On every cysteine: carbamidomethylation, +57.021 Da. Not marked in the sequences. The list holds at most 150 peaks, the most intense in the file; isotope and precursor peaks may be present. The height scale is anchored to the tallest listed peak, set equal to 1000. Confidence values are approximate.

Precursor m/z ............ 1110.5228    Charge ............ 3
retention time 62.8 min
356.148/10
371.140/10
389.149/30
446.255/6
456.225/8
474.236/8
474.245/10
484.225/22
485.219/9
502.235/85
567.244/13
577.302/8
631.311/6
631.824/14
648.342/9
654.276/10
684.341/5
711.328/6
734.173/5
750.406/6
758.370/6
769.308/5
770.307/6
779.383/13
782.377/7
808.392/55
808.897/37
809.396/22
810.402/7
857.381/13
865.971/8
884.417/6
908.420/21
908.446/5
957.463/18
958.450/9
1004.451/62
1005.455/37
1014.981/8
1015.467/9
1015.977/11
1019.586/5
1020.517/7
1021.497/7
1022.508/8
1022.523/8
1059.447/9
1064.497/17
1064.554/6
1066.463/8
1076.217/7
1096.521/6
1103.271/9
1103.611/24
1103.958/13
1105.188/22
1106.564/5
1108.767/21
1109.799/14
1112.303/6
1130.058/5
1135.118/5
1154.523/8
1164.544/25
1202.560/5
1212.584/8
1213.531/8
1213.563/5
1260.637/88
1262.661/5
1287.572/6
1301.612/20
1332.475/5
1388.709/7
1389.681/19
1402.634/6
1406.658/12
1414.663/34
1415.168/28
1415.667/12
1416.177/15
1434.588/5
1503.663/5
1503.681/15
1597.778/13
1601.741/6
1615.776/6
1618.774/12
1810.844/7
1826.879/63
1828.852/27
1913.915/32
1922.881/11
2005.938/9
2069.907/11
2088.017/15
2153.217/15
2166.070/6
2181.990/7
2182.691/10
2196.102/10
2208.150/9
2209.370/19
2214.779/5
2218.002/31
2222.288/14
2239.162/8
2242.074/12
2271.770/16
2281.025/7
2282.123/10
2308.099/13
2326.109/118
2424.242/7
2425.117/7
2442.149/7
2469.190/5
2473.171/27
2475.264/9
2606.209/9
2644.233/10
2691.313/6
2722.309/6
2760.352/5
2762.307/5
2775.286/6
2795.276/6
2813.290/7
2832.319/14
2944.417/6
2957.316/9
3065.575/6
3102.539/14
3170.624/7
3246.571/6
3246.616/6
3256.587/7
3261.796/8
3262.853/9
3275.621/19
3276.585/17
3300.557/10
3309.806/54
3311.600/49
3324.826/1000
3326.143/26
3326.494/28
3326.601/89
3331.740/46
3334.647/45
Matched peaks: 356.148 int PEE | 371.140 b3-H2O | 389.149 b3 | 446.255 y4 | 484.225 b4-H2O | 502.235 b4 | 567.244 int PNPEE | 577.302 y5 | 631.311 y6-NH3 | 648.342 y6 | 779.383 y7 | 808.392 y15²⁺ | 808.897 y15²⁺+i | 809.396 y15²⁺+2i | 857.381 b8 | 908.420 y8 | 957.463 y18²⁺ | 1004.451 b9 | 1005.455 b9+i | 1014.981 y19²⁺ | 1021.497 y9 | 1022.508 y9+i | 1064.497 y20²⁺ | 1202.560 b11 | 1260.637 y12 | 1301.612 b12 | 1389.681 y13 | 1414.663 y27²⁺ | 1415.168 y27²⁺+i | 1415.667 y27²⁺+2i | 1416.177 y27²⁺+3i | 1503.681 b14 | 1597.778 y15-H2O | 1615.776 y15 | 1826.879 y17 | 1913.915 y18 | 1922.881 b18-H2O | 2069.907 b19 | 2308.099 y22-H2O | 2326.109 y22 | 2473.171 y23 | 2644.233 y25
ID: EQMIPSGNFPTVDSPNPEEPAALEMAMDLAK
Confidence in the match: very likely, 90%
Other contenders: none
Elemental formula: C143H225N35O50S3
Calculated mass: 3328.5302 Da
Intensity explained: 32%
Bond coverage: 18 of 30
Observed mass: 3328.547 Da
Order not shown by the fragments: E1-M3, P5-S6, G7-N8, P10-T11, P15-N16, P17-E18, P20-A22, D28-K31

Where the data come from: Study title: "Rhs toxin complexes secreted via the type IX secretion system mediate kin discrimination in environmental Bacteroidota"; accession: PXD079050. Material from Chryseobacterium nematophagum was analysed. Experimental condition: material: culture supernatant (secreted proteins); time: overnight culture; extract: TCA precipitation. Enzyme: trypsin. Acquisition instrument: timsTOF HT.